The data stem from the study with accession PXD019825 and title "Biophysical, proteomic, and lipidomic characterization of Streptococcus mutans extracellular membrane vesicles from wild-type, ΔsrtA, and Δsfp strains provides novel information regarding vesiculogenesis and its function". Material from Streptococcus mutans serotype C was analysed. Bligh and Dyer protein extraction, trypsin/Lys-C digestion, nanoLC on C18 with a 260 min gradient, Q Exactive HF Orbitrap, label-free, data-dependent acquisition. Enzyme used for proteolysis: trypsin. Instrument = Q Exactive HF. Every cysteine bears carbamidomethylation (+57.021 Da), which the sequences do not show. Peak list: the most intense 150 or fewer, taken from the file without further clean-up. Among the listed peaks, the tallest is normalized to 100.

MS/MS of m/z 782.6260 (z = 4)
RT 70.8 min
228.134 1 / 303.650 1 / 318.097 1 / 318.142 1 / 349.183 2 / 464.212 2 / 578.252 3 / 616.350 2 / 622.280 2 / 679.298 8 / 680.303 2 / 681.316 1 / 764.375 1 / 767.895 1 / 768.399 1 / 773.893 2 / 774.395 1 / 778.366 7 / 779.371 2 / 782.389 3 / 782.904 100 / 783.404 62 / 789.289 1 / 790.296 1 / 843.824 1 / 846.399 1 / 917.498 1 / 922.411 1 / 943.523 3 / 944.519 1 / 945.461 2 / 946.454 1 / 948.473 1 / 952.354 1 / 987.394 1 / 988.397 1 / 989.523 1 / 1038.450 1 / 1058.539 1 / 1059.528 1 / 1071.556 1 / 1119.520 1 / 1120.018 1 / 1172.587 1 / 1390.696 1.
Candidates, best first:
- YPKDQVDVLNLYGDKGDGSDGIVTNDSSR (90%)
Mods: none | Elemental formula: C132H207N37O51 | Intensity explained: 15% | Backbone bonds with an ion: 10 of 28 | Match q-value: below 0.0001 | Observed mass: 3126.475 Da
Fragment assignments:
- y6, 679.298
- y7, 778.366
- y5, 578.252
- y6 isotope, 680.303
- y3, 349.183
- b8, 945.461
- y7 isotope, 779.371
- y4, 464.212
- b7, 846.399
- b9, 1058.539
- b10, 1172.587
- y9, 948.473
- int(QV), 228.134